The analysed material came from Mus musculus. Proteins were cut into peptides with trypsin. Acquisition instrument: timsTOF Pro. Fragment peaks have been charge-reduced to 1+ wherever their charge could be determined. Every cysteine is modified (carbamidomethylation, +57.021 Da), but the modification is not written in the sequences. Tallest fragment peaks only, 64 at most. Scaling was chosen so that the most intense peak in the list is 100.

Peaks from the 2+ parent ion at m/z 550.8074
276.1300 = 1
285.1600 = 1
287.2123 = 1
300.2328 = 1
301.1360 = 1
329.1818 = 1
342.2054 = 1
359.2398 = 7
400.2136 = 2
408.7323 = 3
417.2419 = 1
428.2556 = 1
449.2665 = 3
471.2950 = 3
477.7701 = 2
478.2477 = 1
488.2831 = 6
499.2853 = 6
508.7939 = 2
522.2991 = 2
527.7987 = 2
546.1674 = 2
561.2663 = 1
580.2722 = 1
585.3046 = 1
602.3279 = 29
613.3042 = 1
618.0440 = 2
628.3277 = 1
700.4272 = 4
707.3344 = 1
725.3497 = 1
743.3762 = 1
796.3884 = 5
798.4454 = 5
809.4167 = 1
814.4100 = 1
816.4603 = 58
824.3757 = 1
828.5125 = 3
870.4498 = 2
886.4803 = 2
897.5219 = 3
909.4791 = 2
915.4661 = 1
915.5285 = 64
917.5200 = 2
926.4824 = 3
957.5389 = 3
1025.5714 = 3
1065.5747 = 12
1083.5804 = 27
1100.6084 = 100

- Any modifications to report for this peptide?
  Modified: yes (hydroxyisobutyrylation on K4).

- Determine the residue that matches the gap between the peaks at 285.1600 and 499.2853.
  Here the gap is 214.1253, a match for lysine (K) with hydroxyisobutyrylation with its residue mass of 214.1317.

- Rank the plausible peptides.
  GQVK[hydroxyisobutyryl]NEALR
Conf.: 0.90

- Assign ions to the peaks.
  b3+ = 285.1600, int(K[hydroxyisobutyryl]N) = 329.1818, y3+ = 359.2398, y6-NH3++ = 400.2136, y6++ = 408.7323, y7-H2O++ = 449.2665, a4+ = 471.2950, y4+ = 488.2831, b4+ = 499.2853, y8++ = 522.2991, y5-NH3+ = 585.3046, y5+ = 602.3279, b6-NH3+ = 725.3497, b7-NH3+ = 796.3884, y6-H2O+ = 798.4454, y6+ = 816.4603, y7-H2O+ = 897.5219, b8-NH3+ = 909.4791, y7+ = 915.5285, b8+ = 926.4824, y8-H2O+ = 1025.5714, precursor+ = 1100.6084

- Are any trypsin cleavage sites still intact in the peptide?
  Zero missed sites.

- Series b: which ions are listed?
  b3, b4 and b8.

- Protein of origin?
  Cell division cycle protein 23 homolog (Cdc23, Q8BGZ4), residues 144 to 152.

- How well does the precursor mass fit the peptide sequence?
  Calculated m/z: 550.8066; error: +1.5 ppm.